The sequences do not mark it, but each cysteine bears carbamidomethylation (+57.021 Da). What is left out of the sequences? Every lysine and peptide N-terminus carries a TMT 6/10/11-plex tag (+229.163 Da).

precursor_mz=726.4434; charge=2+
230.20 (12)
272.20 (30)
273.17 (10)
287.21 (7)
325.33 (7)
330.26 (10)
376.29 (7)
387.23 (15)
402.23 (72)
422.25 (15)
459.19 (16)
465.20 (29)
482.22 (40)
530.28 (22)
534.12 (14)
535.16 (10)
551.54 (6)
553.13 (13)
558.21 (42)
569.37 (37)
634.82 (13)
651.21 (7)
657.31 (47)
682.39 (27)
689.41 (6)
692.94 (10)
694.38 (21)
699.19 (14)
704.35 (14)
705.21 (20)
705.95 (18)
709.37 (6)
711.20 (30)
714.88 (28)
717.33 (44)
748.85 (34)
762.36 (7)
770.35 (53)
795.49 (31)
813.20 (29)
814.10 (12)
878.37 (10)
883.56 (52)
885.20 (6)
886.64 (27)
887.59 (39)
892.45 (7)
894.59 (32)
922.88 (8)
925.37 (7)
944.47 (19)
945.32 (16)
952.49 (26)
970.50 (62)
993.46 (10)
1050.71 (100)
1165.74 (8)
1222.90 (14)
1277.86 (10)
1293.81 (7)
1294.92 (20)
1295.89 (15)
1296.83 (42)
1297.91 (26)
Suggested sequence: GDGVVLISPPLR
Confidence: 99%
Formula: C63[13C]4H115N16[15N]O18 | Calculated mass: 1450.8711 Da | Intensity explained: 52% | Backbone bonds with an ion: 9 of 11 | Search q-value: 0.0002 | Species: Paratrimastix pyriformis | Observed mass: 1450.872 Da | Order not fixed by the main ion series: P9-L11
Peak assignments:
482.22  y4
569.37  y5
682.39  y6
795.49  y7
894.59  y8
1050.71  y10
1165.74  y11
287.21  b1
402.23  b2
459.19  b3
558.21  b4
657.31  b5
770.35  b6
883.56  b7
970.50  b8
1277.86  b11
465.20  y4-NH3
952.49  b8-H2O
530.28  a4
717.33  prec-H2O++

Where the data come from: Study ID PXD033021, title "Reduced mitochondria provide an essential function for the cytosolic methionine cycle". The material is from Paratrimastix pyriformis. Sample details: material: cells; tmt channels: differential centrifugation subcellular fractions (LOPIT). The proteins underwent trypsin digestion. Spectra from Orbitrap Fusion, fragmentation method CID. MS2 resolution: low (0.5 m/z tolerance).